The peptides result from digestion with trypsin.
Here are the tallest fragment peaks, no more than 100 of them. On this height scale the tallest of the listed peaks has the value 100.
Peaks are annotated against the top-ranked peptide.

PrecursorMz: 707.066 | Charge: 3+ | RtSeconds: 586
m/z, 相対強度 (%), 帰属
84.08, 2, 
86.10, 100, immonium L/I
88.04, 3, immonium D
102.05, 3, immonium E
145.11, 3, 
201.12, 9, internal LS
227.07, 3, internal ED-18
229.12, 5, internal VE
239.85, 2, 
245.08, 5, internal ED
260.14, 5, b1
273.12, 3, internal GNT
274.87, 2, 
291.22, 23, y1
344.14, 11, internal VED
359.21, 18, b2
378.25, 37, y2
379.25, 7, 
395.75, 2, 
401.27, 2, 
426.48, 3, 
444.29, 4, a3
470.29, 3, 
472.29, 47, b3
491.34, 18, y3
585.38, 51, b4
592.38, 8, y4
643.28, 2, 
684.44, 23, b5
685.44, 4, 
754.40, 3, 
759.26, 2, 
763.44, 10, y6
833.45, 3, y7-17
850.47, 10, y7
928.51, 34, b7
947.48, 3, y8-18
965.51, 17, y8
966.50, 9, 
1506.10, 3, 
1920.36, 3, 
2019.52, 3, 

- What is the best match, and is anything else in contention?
  (+144.10)-DVLIVEDIIDSGNTLSK(+144.10)
Match confidence: 99%

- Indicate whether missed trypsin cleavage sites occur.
  Missed cleavages: none.

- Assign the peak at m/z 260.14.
  The ion observed at m/z 260.14 is b1. It represents the first residue (D), charge 1+.

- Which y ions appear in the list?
  y1, y2, y3, y4, y6, y7 and y8.